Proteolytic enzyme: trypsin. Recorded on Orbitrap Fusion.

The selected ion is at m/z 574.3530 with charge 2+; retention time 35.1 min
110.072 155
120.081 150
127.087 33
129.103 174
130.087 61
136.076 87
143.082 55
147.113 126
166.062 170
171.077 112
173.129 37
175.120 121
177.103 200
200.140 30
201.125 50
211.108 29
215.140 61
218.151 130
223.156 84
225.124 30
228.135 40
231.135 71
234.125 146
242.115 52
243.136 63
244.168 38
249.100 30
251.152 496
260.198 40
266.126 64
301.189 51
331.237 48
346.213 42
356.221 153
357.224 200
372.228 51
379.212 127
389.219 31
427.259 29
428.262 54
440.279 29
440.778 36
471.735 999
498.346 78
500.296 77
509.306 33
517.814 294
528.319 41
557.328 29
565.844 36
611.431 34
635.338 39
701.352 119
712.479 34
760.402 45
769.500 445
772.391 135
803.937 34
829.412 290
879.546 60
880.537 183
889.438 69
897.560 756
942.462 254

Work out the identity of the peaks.
175.12 is y(1), 498.35 is y(4), 611.43 is y(5), 712.48 is y(6), 769.50 is y(7), 897.56 is y(8), 517.81 is y(9)++, 251.15 is b(2), 379.21 is b(3), 879.55 is y(8)-H2O, 880.54 is y(8)-NH3, 440.28 is y(8)-H2O++, 509.31 is y(9)-NH3++, 223.16 is a(2), 565.84 is parent-NH3++, 110.07 is imm. H

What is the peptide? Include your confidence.
IHQGTLPILR
Conf.: confident

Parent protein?
Calcium-activated chloride channel regulator 1 (CLCA1, Q9TUB5), residues 616 to 625; the same sequence is also encoded elsewhere (other genes: 27).

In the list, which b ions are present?
b2 and b3.

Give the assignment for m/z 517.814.
m/z 517.814 = y(9)++; the last 9 residues (HQGTLPILR), charge 2+.